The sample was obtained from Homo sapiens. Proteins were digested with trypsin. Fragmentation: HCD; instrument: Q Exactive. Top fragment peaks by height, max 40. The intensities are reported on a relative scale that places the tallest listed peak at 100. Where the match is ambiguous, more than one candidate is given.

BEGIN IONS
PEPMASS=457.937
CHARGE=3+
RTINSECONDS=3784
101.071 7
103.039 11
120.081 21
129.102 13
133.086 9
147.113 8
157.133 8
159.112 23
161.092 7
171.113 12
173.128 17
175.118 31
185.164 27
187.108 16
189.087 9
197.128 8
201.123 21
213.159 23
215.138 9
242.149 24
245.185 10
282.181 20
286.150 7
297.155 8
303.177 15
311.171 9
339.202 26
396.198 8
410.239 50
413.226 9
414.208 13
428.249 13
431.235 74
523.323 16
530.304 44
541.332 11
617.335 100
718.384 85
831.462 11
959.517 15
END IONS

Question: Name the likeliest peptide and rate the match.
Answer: LSVLGAITSVQQR (99%)

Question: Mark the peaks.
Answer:
y1: 175.118
y2: 303.177
y3: 431.235
y4: 530.304
y5: 617.335
y6: 718.384
y7: 831.462
y9: 959.517
b2: 201.123
b6: 541.332
y2-NH3: 286.150
y3-H2O: 413.226
y3-NH3: 414.208
b3-H2O: 282.181
b6-H2O: 523.323
a2: 173.128
internal SV-CO: 159.112
internal TS-CO: 161.092
internal LG: 171.113
internal VL-CO: 185.164
internal SV: 187.108
internal TS: 189.087
internal IT-H2O: 197.128
internal VL: 213.159
internal IT: 215.138
internal LGA: 242.149
immonium Q: 101.071